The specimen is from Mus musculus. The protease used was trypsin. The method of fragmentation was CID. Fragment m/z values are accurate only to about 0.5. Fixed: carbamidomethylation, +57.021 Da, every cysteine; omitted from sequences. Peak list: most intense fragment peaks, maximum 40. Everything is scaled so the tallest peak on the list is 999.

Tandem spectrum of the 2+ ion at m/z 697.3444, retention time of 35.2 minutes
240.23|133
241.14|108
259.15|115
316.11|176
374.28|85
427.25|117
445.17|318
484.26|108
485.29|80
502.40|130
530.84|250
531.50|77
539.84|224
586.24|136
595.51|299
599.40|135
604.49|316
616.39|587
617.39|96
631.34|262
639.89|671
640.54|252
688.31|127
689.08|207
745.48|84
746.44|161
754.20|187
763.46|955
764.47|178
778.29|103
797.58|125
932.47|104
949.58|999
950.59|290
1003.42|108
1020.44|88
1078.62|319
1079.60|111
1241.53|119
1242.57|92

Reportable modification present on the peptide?
Yes, the peptide carries a heavy SILAC label on K9 and a heavy SILAC label on K11.

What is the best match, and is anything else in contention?
1. DAEEWFNQK[Label:13C(6)]SK[Label:13C(6)] | 99%

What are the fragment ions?
240.23 -> y2, 316.11 -> b3, 374.28 -> y3, 427.25 -> b4-H2O, 445.17 -> b4, 484.26 -> y4-H2O, 502.40 -> y4, 530.84 -> y8-H2O^2, 539.84 -> y8^2, 595.51 -> y9-H2O^2, 599.40 -> y5-NH3, 604.49 -> y9^2, 616.39 -> y5, 617.39 -> y5 13C, 631.34 -> b5, 639.89 -> y10^2, 688.31 -> p-H2O^2, 745.48 -> y6-H2O, 746.44 -> y6-NH3, 763.46 -> y6, 764.47 -> y6 13C, 778.29 -> b6, 932.47 -> y7-NH3, 949.58 -> y7, 950.59 -> y7 13C, 1003.42 -> b8-NH3, 1020.44 -> b8, 1078.62 -> y8, 1079.60 -> y8 13C, 1241.53 -> b10, 1242.57 -> b10 13C

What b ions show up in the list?
b3, b4, b5, b6, b8 and b10.

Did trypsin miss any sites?
Count: 0.

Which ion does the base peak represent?
m/z 949.58 is identified as y7, representing the last 7 residues (WFNQKSK), charge 1+.

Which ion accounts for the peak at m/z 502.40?
The identity of the m/z 502.40 peak is y4: the last 4 residues (QKSK), charge 1+.